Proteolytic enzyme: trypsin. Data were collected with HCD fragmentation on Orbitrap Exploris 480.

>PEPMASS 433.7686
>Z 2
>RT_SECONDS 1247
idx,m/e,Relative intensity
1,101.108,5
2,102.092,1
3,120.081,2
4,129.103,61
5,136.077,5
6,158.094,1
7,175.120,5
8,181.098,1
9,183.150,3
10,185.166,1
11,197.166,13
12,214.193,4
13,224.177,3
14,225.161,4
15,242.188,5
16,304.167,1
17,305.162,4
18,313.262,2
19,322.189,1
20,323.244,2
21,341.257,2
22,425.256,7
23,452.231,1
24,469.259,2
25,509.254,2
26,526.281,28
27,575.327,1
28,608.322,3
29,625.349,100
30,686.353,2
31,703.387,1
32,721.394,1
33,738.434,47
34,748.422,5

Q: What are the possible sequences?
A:
* KIVGFFR [confident, 99%]

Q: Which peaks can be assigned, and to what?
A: 625.349 y5 | 738.434 y6 | 526.281 y4 | 425.256 parent-NH3 2+ | 175.120 y1 | 101.108 a1 | 242.188 b2 | 225.161 b2-NH3 | 305.162 y2-NH3 | 214.193 a2 | 224.177 b2-H2O | 608.322 y5-NH3 | 509.254 y4-NH3 | 120.081 immonium F | 469.259 y3 | 341.257 b3 | 313.262 a3 | 323.244 b3-H2O | 304.167 int(VGF) | 452.231 y3-NH3 | 158.094 y1-NH3 | 322.189 y2